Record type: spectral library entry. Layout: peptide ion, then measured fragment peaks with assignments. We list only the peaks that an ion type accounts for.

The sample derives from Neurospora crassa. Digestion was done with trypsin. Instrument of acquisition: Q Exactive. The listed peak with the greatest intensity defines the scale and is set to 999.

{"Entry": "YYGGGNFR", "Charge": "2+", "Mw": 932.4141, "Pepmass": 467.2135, "productMz": [112.087, 120.081, 136.076, 157.109, 158.093, 172.072, 175.119, 286.115, 299.140, 305.162, 322.187, 550.275, 590.272, 607.295, 770.359], "RelativeIntensity": [38, 48, 999, 16, 85, 19, 564, 16, 194, 32, 23, 34, 30, 404, 95], "assignment": ["immonium R-NH3", "immonium F", "immonium Y", "y1-H2O", "y1-NH3", "internal GN", "y1", "internal GGGN", "a2", "y2-NH3", "y2", "y5", "y6-NH3", "y6", "y7"]}
How sure: secure, 99%

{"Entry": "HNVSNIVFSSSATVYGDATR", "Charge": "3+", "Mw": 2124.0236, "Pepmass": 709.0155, "productMz": [110.072, 120.081, 136.076, 165.102, 175.119, 185.165, 213.160, 252.109, 347.204, 351.181, 382.706, 519.254, 552.253, 637.347, 665.338, 682.317, 764.407, 781.385, 882.431, 911.478, 953.476, 1040.504], "RelativeIntensity": [310, 999, 123, 550, 149, 89, 113, 87, 209, 43, 106, 160, 193, 92, 389, 355, 275, 107, 155, 47, 80, 46], "assignment": ["immonium H", "immonium F", "immonium Y", "y3-H2O^2", "y1", "internal IV-CO", "internal IV", "b2", "y3", "b3", "b7^2", "y5", "b5", "a6", "b6", "y6", "b7", "y7", "y8", "b8", "y9", "y10"]}
How sure: secure, 99%

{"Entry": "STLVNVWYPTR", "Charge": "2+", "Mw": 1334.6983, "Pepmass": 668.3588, "productMz": [136.076, 158.093, 159.092, 171.077, 175.119, 189.087, 284.161, 302.171, 356.195, 373.221, 536.282, 722.364, 821.434, 935.475, 1034.542], "RelativeIntensity": [823, 220, 414, 385, 977, 287, 984, 212, 298, 490, 481, 999, 454, 971, 387], "assignment": ["immonium Y", "y1-NH3", "immonium W", "b2-H2O", "y1", "b2", "b3-H2O", "b3", "y3-NH3", "y3", "y4", "y5", "y6", "y7", "y8"]}
How sure: secure, 99%

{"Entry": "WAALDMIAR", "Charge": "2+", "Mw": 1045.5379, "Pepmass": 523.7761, "productMz": [104.054, 157.108, 157.134, 159.092, 175.119, 185.128, 229.129, 230.129, 246.156, 247.075, 258.124, 300.156, 316.169, 329.163, 342.213, 359.240, 360.159, 371.191, 431.194, 490.282, 605.309, 718.394, 789.429, 860.467], "RelativeIntensity": [130, 21, 84, 999, 411, 22, 105, 431, 39, 60, 314, 188, 21, 119, 35, 82, 71, 24, 97, 613, 302, 251, 749, 497], "assignment": ["immonium M", "y1-H2O", "internal AL-CO", "immonium W", "y1", "internal AL", "y2-NH3", "a2", "y2", "internal DM", "b2", "internal ALD", "internal MIA", "b3", "y3-NH3", "y3", "internal LDM", "internal AALD", "internal ALDM", "y4", "y5", "y6", "y7", "y8"]}
How sure: secure, 99%

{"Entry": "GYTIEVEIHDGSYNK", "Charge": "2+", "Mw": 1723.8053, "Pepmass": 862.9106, "productMz": [110.072, 129.103, 130.086, 136.076, 147.113, 187.144, 193.097, 197.128, 201.124, 215.139, 221.092, 229.117, 243.134, 244.130, 251.149, 253.094, 261.156, 278.114, 304.129, 322.140, 344.182, 358.162, 380.192, 417.214, 424.220, 546.254, 564.268, 568.273, 683.301, 802.342, 803.334, 820.358, 933.436, 1062.489, 1161.557, 1272.579], "RelativeIntensity": [361, 513, 128, 704, 239, 490, 999, 68, 124, 329, 594, 59, 168, 52, 59, 154, 170, 123, 789, 781, 100, 62, 56, 240, 42, 62, 58, 317, 312, 58, 50, 422, 210, 250, 211, 58], "assignment": ["immonium H", "y1-H2O", "y1-NH3", "immonium Y", "y1", "internal TI-CO", "a2", "internal TI-H2O", "internal EV-CO", "internal TI", "b2", "internal EV", "internal IE", "y2-NH3", "internal IH", "internal HD", "y2", "internal YN", "b3-H2O", "b3", "internal TIE", "internal EVE", "internal EIH", "b4-H2O", "y3", "b5-H2O", "b5", "y5", "y6", "y7-H2O", "y7-NH3", "y7", "y8", "y9", "y10", "y11-H2O"]}
How sure: secure, 99%

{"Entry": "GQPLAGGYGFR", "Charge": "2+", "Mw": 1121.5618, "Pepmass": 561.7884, "productMz": [101.071, 120.081, 136.076, 158.092, 169.061, 175.119, 186.088, 242.150, 282.182, 656.316, 727.353, 840.437, 937.492], "RelativeIntensity": [162, 616, 521, 163, 471, 588, 466, 253, 141, 379, 999, 346, 633], "assignment": ["immonium Q", "immonium F", "immonium Y", "a2", "b2-NH3", "y1", "b2", "internal LAG", "internal PLA", "y6", "y7", "y8", "y9"]}
How sure: secure, 99%